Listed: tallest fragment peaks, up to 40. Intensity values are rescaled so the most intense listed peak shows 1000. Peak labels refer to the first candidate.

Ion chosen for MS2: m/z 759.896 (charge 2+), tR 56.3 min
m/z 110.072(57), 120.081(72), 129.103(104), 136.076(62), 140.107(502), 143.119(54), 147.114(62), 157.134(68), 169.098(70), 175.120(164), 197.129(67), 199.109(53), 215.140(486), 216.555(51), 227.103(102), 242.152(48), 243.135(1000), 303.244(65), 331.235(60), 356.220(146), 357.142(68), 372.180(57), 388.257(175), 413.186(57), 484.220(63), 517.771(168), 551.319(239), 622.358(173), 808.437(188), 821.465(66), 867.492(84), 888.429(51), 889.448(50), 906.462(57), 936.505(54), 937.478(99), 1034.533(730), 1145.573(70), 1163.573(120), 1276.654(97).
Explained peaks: 147.114 = y1 | 331.235 = y2 | 388.257 = y3 | 551.319 = y4 | 622.358 = y5 | 808.437 = y6 | 937.478 = y7 | 1034.533 = y8 | 517.771 = y8++ | 1163.573 = y9 | 1276.654 = y10 | 243.135 = b2 | 356.220 = b3 | 129.103 = y1-H2O | 1145.573 = y9-H2O | 215.140 = a2 | 199.109 = EP-CO internal | 227.103 = EP internal | 242.152 = GK[Propionyl] internal | 372.180 = EIE internal | 413.186 = PEW internal | 484.220 = PEWA internal | 136.076 = imm. Y
Interpretation: LEIEPEWAYGK[Propionyl]K (very likely, 90%)
Modified residues: propionylation on K11
Elemental formula: C72H107N15O21
Theoretical neutral mass: 1517.7766 Da
Share of listed intensity explained: 73%
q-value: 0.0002
Protein: Peptidyl-prolyl cis-trans isomerase FKBP3 (FKBP3, Q00688)
Measured neutral mass: 1517.777 Da
Stretches of unproven order: L1-E2

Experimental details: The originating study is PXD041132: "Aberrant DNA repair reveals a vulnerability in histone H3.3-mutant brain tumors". The sample was sourced from Homo sapiens. Conditions of this sample: strain: U2OS; material: cells (histone gel bands from total extract). The protease used was trypsin. Run on Q Exactive HF, fragmented with HCD.